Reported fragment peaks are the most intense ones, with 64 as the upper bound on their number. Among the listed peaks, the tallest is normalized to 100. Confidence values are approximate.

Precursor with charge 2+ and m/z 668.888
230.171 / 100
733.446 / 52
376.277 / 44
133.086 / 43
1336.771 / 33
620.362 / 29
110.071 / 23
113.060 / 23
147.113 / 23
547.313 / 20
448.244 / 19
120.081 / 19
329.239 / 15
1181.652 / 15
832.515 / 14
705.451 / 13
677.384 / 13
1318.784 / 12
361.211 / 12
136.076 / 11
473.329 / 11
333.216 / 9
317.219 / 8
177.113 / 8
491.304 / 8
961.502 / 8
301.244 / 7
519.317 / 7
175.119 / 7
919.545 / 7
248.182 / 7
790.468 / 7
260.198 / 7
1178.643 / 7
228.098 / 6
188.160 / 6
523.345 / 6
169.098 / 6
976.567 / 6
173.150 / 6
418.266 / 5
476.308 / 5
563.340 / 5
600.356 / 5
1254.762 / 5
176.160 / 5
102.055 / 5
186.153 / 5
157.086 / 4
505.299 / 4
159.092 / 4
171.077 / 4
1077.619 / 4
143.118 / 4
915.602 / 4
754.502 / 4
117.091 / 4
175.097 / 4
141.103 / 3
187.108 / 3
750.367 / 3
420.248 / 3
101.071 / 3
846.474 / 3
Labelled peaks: immonium W (159.092) | cleaved tag (230.171) | a1 (333.216) | b1 (361.211) | y1 (376.277) | a2 (420.248) | b2 (448.244) | y2 (491.304) | a3 (519.317) | b3 (547.313) | y3 (677.384) | y4 (790.468) | b5 (846.474) | b6 (961.502) | y6 (976.567) | precursor (1336.771)
Ranked matches:
* (+229.16)-MSVIWDK(+229.16) | 0.99
Modified residues: a TMT 6/10/11-plex tag on the N-terminus and a TMT 6/10/11-plex tag on K7 | Monoisotopic mass: 1335.7626 Da | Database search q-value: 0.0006

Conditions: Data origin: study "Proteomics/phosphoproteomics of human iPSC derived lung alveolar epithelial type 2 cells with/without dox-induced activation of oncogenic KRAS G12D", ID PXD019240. The analysed material came from Homo sapiens. The protease here was trypsin. The instrument used was Q Exactive HF-X. These are deconvoluted peaks, so an ion of higher charge, the precursor included, can appear at its 1+ m/z.